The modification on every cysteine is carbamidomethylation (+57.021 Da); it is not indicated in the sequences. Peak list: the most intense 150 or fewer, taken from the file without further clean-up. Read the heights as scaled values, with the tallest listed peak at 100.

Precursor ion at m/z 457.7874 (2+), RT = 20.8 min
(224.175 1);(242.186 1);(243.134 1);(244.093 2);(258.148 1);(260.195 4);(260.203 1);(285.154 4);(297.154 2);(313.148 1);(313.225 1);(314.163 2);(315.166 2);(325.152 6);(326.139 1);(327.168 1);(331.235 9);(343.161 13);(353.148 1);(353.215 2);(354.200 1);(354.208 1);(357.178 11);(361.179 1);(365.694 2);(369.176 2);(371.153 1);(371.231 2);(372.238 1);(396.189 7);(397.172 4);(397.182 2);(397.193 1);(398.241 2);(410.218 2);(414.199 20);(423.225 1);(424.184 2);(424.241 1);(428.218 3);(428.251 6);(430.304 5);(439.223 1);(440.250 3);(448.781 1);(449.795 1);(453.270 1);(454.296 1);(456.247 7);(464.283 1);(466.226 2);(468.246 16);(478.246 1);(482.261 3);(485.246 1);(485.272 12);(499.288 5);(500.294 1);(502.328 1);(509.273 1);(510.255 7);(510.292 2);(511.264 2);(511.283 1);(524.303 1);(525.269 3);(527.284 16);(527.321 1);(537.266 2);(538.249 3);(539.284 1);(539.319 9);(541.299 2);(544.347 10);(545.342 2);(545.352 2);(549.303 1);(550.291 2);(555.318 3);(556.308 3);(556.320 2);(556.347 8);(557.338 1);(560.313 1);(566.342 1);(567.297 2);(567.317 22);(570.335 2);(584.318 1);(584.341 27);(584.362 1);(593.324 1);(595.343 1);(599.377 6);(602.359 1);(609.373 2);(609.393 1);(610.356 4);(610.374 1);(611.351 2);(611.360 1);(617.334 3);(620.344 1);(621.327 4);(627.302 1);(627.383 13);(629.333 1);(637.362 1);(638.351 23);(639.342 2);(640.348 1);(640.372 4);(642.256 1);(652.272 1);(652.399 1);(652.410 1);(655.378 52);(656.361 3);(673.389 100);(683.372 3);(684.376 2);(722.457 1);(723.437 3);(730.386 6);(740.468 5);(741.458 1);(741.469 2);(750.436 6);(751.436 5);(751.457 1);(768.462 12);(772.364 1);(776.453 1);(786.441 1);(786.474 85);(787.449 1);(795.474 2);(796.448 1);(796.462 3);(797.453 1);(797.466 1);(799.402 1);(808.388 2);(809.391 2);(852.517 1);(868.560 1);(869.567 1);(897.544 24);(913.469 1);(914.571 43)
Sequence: KIENVAIK, 0.99
Formula: C41H75N11O12; Monoisotopic mass: 913.5597 Da; Mass error: +0.6 ppm; Intensity explained: 67%; Bonds covered: 7 of 7; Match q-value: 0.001; Neutral mass: 913.560 Da; Order not fixed by the main ion series: none
Marked peaks: 673.389: y6, 786.474: y7, 655.378: b6, 914.571: p, 584.341: b5, 638.351: b6-NH3, 567.317: b5-NH3, 414.199: internal-ENVA, 468.246: b4-NH3, 343.161: internal-ENV, 627.383: a6, 768.462: b7, 485.272: b4, 357.178: internal-IEN, 544.347: y5, 331.235: y3, 556.347: a5, 456.247: internal-IENV, 325.152: internal-ENV-H2O, 430.304: y4, 740.468: a7, 285.154: internal-NVA, 260.195: y2, 656.361: y6-NH3, 371.231: b3, 398.241: internal-NVAI, 741.469: a7 M+1, 244.093: internal-EN, 545.352: y5 M+1, 243.134: internal-IE, 637.362: b6-H2O, 313.225: y3-H2O, 354.200: b3-NH3, 242.186: b2, 224.175: b2-H2O, 448.781: p-H2O++, 527.321: y5-NH3

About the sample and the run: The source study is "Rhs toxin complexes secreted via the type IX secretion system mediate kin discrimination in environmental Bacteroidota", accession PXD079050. Sample from Chryseobacterium nematophagum. Sample details: material: culture supernatant (secreted proteins); time: overnight culture; extract: TCA precipitation. Peptides were generated by digestion with trypsin. Source instrument: timsTOF HT.